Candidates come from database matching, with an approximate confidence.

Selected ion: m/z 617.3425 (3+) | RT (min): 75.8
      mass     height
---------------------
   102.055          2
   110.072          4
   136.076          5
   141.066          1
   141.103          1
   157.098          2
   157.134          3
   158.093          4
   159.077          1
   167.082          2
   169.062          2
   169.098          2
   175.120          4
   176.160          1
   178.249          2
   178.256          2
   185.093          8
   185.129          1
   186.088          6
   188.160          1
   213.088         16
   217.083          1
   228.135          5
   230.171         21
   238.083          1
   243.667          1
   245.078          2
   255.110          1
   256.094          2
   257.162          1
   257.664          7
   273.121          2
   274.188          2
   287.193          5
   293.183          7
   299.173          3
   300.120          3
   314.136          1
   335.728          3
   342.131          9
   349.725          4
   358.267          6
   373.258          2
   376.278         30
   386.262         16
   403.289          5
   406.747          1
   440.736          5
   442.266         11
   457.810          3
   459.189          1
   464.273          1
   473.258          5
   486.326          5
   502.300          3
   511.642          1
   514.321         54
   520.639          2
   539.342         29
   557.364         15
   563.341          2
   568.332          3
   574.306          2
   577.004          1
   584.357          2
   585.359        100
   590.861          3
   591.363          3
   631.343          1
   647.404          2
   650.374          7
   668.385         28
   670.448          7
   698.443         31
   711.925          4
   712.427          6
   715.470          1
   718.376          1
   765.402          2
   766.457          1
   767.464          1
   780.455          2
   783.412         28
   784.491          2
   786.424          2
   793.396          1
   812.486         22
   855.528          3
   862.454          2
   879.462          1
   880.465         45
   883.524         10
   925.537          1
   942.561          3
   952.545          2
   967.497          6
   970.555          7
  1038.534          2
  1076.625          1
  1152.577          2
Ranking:
1. (tmt)-GVQAINASPDQ(deam)YK(tmt) (confidence 0.99)
Mods: a TMT 6/10/11-plex tag on the N-terminus, deamidation on Q11 and a TMT 6/10/11-plex tag on K13 | Error: +3.8 ppm | Share of listed intensity explained: 82% | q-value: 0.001 | Protein match: NMT1/THI5 like domain protein (Dhaf_2659, B8FW73) | Protein positions: 251-263 | Organism: Desulfitobacterium hafniense | Measured neutral mass: 1849.006 Da | Order not fixed by the main ion series: none
Peak labels: [(585.359, "b4"), (514.321, "b3"), (880.465, "y5"), (698.443, "b5"), (376.278, "y1"), (539.342, "y2"), (783.412, "y4"), (668.385, "y3"), (812.486, "b6"), (230.171, "whole tag"), (386.262, "b2"), (213.088, "internal PD"), (557.364, "a4"), (883.524, "b7"), (342.131, "internal PDQ(deam)"), (185.093, "internal SP"), (650.374, "y3-H2O"), (970.555, "b8"), (670.448, "a5"), (967.497, "y6"), (186.088, "internal NA"), (358.267, "a2"), (486.326, "a3"), (228.135, "internal VQ"), (136.076, "imm(Y)"), (440.736, "y5²⁺"), (287.193, "b1"), (158.093, "internal NA-CO"), (568.332, "b4-NH3"), (942.561, "a8"), (855.528, "a7"), (300.120, "internal SPD"), (157.134, "internal AI-CO"), (299.173, "internal VQA"), (784.491, "a6"), (952.545, "b8-H2O"), (157.098, "internal SP-CO"), (1038.534, "y7"), (765.402, "y4-H2O"), (167.082, "internal SP-H2O"), (1152.577, "y8"), (245.078, "internal DQ(deam)"), (273.121, "internal NAS"), (862.454, "y5-H2O"), (255.110, "internal NAS-H2O"), (217.083, "internal DQ(deam)-CO"), (185.129, "internal AI"), (141.066, "internal AS-H2O"), (159.077, "internal AS")]

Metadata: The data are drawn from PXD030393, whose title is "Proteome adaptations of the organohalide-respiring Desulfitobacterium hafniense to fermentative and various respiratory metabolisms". In terms of species, the sample is from Desulfitobacterium hafniense DCB-2. Conditions of this sample: strain: DCB-2; material: cells; extract: OFF-Gel peptide fraction; fraction: 02. For digestion, trypsin was used. The peptide ions were fragmented by HCD; the mass spectrometer was Orbitrap Fusion Lumos.